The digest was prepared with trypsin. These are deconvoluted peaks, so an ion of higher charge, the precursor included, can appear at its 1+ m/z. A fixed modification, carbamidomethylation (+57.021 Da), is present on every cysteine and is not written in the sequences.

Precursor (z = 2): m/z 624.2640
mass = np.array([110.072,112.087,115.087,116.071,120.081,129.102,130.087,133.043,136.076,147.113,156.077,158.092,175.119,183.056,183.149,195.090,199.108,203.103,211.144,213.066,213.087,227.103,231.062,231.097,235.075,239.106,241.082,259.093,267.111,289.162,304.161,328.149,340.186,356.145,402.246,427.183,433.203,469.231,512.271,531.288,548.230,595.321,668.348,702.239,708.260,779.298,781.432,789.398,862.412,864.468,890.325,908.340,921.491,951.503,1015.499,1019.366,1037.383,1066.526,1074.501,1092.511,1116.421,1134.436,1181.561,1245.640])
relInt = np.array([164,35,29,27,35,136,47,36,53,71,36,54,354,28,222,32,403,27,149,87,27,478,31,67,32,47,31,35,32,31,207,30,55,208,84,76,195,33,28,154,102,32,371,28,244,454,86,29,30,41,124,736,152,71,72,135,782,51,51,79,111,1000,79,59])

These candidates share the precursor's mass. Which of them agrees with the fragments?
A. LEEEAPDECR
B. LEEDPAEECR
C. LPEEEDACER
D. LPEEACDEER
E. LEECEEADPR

D = LPEEACDEER.

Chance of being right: 0.99
Peaks accounted for: 175.119 is y1, 304.161 is y2, 433.203 is y3, 548.230 is y4, 708.260 is y5, 779.298 is y6, 908.340 is y7, 1037.383 is y8, 1134.436 is y9, 211.144 is b2, 340.186 is b3, 469.231 is b4, 158.092 is y1-NH3, 890.325 is y7-H2O, 1019.366 is y8-H2O, 1116.421 is y9-H2O, 183.149 is a2, 199.108 is internal PE-CO, 227.103 is internal PE, 231.097 is internal EE-CO, 241.082 is internal EE-H2O, 259.093 is internal EE, 356.145 is internal PEE, 427.183 is internal PEEA, 702.239 is internal PEEACD, 112.087 is immonium R-NH3, 133.043 is immonium C(cam)